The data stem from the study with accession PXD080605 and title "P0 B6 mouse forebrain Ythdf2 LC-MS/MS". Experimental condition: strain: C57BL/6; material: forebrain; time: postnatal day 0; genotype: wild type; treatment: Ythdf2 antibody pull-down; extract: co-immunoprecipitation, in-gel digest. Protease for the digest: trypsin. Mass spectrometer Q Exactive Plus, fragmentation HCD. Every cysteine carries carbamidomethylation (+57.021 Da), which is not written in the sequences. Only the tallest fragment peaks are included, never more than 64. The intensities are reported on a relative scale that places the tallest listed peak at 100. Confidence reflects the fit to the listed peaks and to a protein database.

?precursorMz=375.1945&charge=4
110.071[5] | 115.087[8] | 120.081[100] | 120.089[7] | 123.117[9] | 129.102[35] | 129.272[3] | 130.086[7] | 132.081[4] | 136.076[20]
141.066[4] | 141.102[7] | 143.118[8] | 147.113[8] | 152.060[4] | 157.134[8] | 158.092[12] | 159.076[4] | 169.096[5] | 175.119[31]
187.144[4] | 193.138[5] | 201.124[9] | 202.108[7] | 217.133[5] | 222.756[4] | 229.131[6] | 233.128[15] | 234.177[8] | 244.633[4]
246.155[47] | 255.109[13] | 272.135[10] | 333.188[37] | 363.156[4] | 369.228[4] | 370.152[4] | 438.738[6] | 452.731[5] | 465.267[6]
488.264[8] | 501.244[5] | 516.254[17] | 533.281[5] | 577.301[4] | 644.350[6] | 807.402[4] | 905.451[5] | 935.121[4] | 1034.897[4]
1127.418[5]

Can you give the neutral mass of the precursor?
First m/z − 1.00728, then × 4: 1496.749 Da.

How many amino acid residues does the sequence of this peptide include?
12 residues in total.

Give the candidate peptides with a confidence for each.
1. DRPFKPYNFSAR: 99%

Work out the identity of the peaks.
- 120.081: imm. F
- 136.076: imm. Y
- 141.066: SA-H2O internal
- 158.092: y1-NH3
- 159.076: SA internal
- 175.119: y1
- 229.131: y2-NH3
- 246.155: y2
- 255.109: b2-NH3
- 272.135: b2
- 333.188: y3
- 452.731: b7^2
- 488.264: a4
- 501.244: b8-NH3^2
- 516.254: b4
- 644.350: b5

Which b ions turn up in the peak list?
b2, b4, b5 and b7.